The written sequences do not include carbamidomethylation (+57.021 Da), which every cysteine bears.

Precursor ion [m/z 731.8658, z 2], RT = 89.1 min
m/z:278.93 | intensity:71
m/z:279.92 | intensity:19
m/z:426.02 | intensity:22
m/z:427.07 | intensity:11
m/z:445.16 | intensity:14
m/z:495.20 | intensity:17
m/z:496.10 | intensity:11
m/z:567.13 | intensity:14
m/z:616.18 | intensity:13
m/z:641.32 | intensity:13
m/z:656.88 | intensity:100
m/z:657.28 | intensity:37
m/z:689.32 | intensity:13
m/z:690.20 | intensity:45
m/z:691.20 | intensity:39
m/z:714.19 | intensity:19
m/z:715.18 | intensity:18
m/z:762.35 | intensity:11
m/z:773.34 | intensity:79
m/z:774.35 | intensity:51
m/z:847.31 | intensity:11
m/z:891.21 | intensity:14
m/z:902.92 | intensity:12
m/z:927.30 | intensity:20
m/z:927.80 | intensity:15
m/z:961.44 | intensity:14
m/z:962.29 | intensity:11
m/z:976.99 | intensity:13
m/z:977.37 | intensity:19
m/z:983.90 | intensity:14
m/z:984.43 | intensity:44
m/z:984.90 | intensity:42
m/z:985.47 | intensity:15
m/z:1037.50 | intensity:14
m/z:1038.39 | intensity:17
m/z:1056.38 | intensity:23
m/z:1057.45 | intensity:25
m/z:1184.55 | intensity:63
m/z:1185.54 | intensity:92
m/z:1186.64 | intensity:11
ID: DYKPIGVTYFPY
Certainty: 0.98
Modified residues: none
Molecular formula: C73H99N13O19
Theoretical neutral mass: 1461.7180 Da
Error: -0.7 ppm
Intensity explained: 36%
Bond coverage: 5 of 11
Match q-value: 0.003
Precursor neutral mass: 1461.717 Da
Termini: one end was not made by the enzyme
Fragment assignments: y3 at 426.02, y5 at 690.20, y9 at 1056.38, y10 at 1184.55, b7 at 773.34, b9 at 1037.50, b11²⁺ at 641.32, y9-H2O at 1038.39, b2 or y2 at 278.93, b7+i at 774.35

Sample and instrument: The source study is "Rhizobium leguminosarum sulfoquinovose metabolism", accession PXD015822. Source organism: Rhizobium cf. leguminosarum. The sample: material: whole cell lysate; treatment: sulfoquinovose. Proteins were proteolysed with trypsin. Data were collected with CID fragmentation on LTQ Orbitrap Elite. Fragment m/z values are accurate only to about 0.5.